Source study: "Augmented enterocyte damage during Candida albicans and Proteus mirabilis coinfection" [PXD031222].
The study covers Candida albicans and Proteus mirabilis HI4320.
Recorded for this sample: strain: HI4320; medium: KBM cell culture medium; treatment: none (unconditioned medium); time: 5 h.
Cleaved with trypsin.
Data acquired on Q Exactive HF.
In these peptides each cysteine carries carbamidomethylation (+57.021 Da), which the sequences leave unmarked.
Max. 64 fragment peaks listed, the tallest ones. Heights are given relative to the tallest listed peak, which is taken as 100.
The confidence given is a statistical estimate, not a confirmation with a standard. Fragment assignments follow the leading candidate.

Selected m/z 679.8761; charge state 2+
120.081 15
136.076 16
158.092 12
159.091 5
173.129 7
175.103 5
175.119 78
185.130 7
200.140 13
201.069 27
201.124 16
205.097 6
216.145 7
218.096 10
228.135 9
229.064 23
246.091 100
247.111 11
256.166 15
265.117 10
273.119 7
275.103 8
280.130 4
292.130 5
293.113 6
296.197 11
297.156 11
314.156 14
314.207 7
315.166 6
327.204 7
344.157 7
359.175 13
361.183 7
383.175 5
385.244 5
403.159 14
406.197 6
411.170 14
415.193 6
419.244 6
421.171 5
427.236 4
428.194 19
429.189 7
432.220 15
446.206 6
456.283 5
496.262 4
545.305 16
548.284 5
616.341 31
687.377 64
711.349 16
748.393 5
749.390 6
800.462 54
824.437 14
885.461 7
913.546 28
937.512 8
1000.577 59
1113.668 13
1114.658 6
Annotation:
* 175.119 = y1 +R
* 361.183 = y3 +AD
* 432.220 = y4 +A
* 545.305 = y5 +L
* 616.341 = y6 +A
* 687.377 = y7 +A
* 800.462 = y8 +I
* 913.546 = y9 +L
* 1000.577 = y10 +S
* 1113.668 = y11 +I
* 246.091 = b2 +MN
* 359.175 = b3 +I
* 446.206 = b4 +S
* 158.092 = y1-NH3
* 273.119 = y2-NH3
* 344.157 = y3-NH3
* 415.193 = y4-NH3
* 229.064 = b2-NH3
* 428.194 = b4-H2O
* 218.096 = a2
* 173.129 = IS-CO internal
* 185.130 = IA internal
* 200.140 = NI-CO internal
* 201.124 = IS internal
* 228.135 = NI internal
* 256.166 = IAA internal
* 296.197 = ISL-H2O internal
* 297.156 = NIS-H2O internal
* 314.207 = ISL internal
* 315.166 = NIS internal
* 327.204 = AALA internal
* 385.244 = SLIA internal
Call: MNISLIAALAADR, probability 99%
PTMs: none; Molecular formula: C58H103N17O18S; Explained intensity: 71%; Bond coverage: 10 of 12; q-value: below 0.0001; Species: Proteus mirabilis; Order taken from the database: M1-N2, A11-D12